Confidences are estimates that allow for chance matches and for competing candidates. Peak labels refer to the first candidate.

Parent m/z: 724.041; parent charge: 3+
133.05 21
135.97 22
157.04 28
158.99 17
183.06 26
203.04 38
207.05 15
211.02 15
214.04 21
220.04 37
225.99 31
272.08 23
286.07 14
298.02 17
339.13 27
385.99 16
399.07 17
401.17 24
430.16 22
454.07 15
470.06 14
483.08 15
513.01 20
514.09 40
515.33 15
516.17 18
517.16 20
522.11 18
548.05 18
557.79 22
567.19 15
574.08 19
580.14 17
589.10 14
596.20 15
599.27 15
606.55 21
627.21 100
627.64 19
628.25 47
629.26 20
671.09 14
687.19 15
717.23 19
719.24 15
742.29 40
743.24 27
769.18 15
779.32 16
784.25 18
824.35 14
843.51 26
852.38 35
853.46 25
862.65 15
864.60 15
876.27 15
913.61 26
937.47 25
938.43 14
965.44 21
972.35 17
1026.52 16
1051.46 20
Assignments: y1+ 133.05 | y2+ 220.04 | y4+ 430.16 | y5+ 517.16 | b2+ 286.07 | b3+ 401.17 | b4+ 514.09 | b5+ 627.21 | b7+ 852.38 | b8+ 965.44 | b11++ 671.09 | y2-NH3+ 203.04 | y7-NH3+ 742.29 | a5+ 599.27 | a7+ 824.35 | a8+ 937.47 | b7+ iso1 853.46
Peptide: REDLIPQILDM(ox)AEISPISN, firm, 99%
Mods: oxidation on M11; Formula: C93H156N24O33S; Bond coverage: 11 of 18; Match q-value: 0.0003; Stretches of unproven order: R1-E2, P6-Q7, L9-M11, A12-I14, P16-I17

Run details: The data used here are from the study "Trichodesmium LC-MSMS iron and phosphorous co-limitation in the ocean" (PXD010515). The sample was sourced from Trichodesmium erythraeum IMS101. Experimental condition: strain: IMS101. The enzyme used for digestion was trypsin. MS used: Orbitrap Fusion. Fragment masses are of low resolution, good to about 0.5 m/z.